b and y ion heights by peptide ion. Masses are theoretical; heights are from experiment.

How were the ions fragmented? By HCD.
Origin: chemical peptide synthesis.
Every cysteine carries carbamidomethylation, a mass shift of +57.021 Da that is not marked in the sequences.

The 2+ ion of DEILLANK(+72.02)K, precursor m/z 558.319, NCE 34
147.113:5 y1+|245.077:100 b2+|347.229:22 y2+|358.161:40 b3+|461.272:21 y3+|471.245:8 b4+|532.309:51 y4+|645.393:60 y5+
758.477:53 y6+|871.561:13 y7+

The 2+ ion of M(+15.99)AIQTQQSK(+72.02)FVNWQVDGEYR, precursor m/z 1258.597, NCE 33
175.119:39 y1+|219.080:47 b2+|332.164:78 b3+|338.182:33 y2+|460.222:15 b4+|524.246:100 y4+|639.273:36 y5+|689.329:7 b6+
738.342:37 y6+|866.400:41 y7+|1052.480:31 y8+|1166.522:79 y9+|1265.591:29 y10+|1412.659:53 y11+|1612.775:24 y12+|1699.807:34 y13+
1827.866:16 y14+

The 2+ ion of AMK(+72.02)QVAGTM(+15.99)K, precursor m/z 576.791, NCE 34
147.113:15 y1+|203.085:27 b2+|294.148:27 y2+|395.196:13 y3+|403.201:83 b3+|430.221:1 b8++|452.217:52 y4+|475.752:31 y8++
523.254:100 y5+|531.260:14 b4+|541.273:12 y9++|622.323:92 y6+|630.328:9 b5+|701.365:3 b6+|750.381:76 y7+|950.498:71 y8+

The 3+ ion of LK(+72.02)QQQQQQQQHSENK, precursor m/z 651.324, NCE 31
147.113:29 y1+|261.156:38 y2+|285.666:5 b4++|314.207:100 b2+|390.198:15 y3+|413.725:4 b6++|442.266:27 b3+|477.230:43 y4+
477.754:3 b7++|563.765:4 y9++|570.325:8 b4+|614.289:45 y5+|627.795:3 y10++|698.383:14 b5+|742.348:14 y6+|755.853:7 y12++
826.442:4 b6+|870.406:13 y7+|919.941:13 y14++|998.465:12 y8+|1126.524:27 y9+|1254.582:6 y10+

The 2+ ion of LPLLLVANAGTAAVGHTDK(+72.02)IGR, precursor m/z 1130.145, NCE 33
175.119:10 y1+|211.144:35 b2+|232.140:11 y2+|324.228:94 b3+|437.312:100 b4+|545.341:34 y4+|550.396:37 b5+|649.465:22 b6+
720.502:13 b7+|761.415:11 y6+|898.474:12 y7+|955.496:56 y8+|1054.564:17 y9+|1125.601:24 y10+|1196.638:17 y11+|1297.686:15 y12+
1354.707:73 y13+|1425.745:46 y14+|1539.787:65 y15+|1610.824:90 y16+|1709.893:41 y17+|1822.977:18 y18+

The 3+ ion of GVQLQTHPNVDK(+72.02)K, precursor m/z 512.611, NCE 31
147.113:100 y1+|157.097:82 b2+|285.156:58 b3+|347.229:90 y2+|386.714:21 y6++|398.240:3 b4+|455.243:33 y7++|462.256:26 y3+
505.767:8 y8++|569.796:15 y9++|626.338:56 y10++|627.346:7 b6+|675.367:7 y5+|690.367:41 y11++|772.420:98 y6+|861.458:2 b8+
909.479:10 y7+|1010.527:13 y8+|1074.569:1 b10+|1138.585:6 y9+|1189.596:2 b11+|1251.669:1 y10+

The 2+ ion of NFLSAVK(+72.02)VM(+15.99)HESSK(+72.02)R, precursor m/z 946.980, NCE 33
175.119:100 y1+|262.119:47 b2+|375.203:38 b3+|533.272:8 b5+|549.299:22 y4+|631.314:23 y9++|678.342:9 y5+|716.367:21 y11++
759.867:17 b13++|759.883:17 y12++|815.401:41 y6+|816.425:15 y13++|962.436:16 y7+|1061.504:26 y8+|1261.620:39 y9+|1360.689:16 y10+
1431.694:20 b12+|1431.726:20 y11+|1518.726:44 b13+|1518.758:44 y12+

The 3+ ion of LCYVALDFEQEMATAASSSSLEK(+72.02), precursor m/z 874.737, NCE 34
110.071:11 y1++|348.177:10 y2+|548.293:17 y4+|562.278:15 y11++|635.325:13 y5+|722.357:19 y6+|809.389:94 y7+|880.426:100 y8+
951.463:34 y9+|1052.511:86 y10+|1111.513:22 b9+|1123.548:27 y11+|1239.571:61 b10+|1254.588:10 y12+|1368.614:32 b11+|1383.631:11 y13+

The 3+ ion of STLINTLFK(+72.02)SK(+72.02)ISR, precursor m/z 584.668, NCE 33
175.119:16 y1+|189.087:14 b2+|262.151:23 y2+|288.179:3 y4++|302.171:14 b3+|331.695:2 y5++|375.235:23 y3+|415.255:12 b4+
431.753:8 y6++|505.287:11 y7++|529.298:3 b5+|575.351:22 y4+|630.346:7 b6+|662.383:100 y5+|743.430:2 b7+|862.499:52 y6+
1009.568:68 y7+|1122.652:10 y8+|1223.699:5 y9+|1337.742:6 y10+

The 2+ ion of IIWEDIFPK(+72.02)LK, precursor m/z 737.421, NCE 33
147.113:8 y1+|227.175:22 b2+|260.197:4 y2+|413.255:5 b3+|460.313:6 y3+|542.297:3 b4+|557.366:100 y4+|624.337:3 y9++
657.324:4 b5+|704.434:43 y5+|817.518:17 y6+|932.545:42 y7+|1061.588:38 y8+|1247.667:39 y9+|1360.751:3 y10+

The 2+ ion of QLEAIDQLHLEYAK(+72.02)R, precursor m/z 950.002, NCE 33
175.119:31 y1+|242.150:25 b2+|371.193:31 b3+|375.235:10 y2+|442.230:24 b4+|446.272:15 y3+|494.764:12 y7++|555.314:4 b5+
609.336:41 y4+|615.336:6 y9++|670.341:7 b6+|672.849:10 y10++|729.391:5 y11++|738.378:45 y5+|764.910:11 y12++|798.399:4 b7+
829.431:16 y13++|851.462:65 y6+|911.483:4 b8+|988.521:100 y7+|1048.542:7 b9+|1101.605:47 y8+|1161.626:4 b10+|1229.664:45 y9+
1290.669:5 b11+|1344.691:84 y10+|1457.775:24 y11+|1528.812:32 y12+|1657.854:28 y13+

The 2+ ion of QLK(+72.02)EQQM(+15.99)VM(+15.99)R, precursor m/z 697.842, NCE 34
175.119:79 y1+|242.150:36 b2+|322.154:48 y2+|421.223:33 y3+|442.266:43 b3+|568.258:37 y4+|577.271:9 y8++|696.317:58 y5+
824.375:82 y6+|953.418:100 y7+|1153.534:47 y8+

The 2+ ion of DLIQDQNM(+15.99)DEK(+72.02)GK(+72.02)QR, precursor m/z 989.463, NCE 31
175.119:57 y1+|229.118:100 b2+|303.178:41 y2+|342.202:24 b3+|470.261:4 b4+|503.294:18 y3+|560.315:93 y4+|576.272:1 y8++
585.288:10 b5+|697.322:2 y10++|713.346:1 b6+|760.431:42 y5+|827.389:11 b7+|875.407:5 y13++|889.474:24 y6+|931.949:2 y14++
974.425:4 b8+|1004.501:36 y7+|1089.452:1 b9+|1151.536:22 y8+|1218.494:1 b10+|1265.579:26 y9+|1393.638:7 y10+|1508.665:13 y11+
1636.723:8 y12+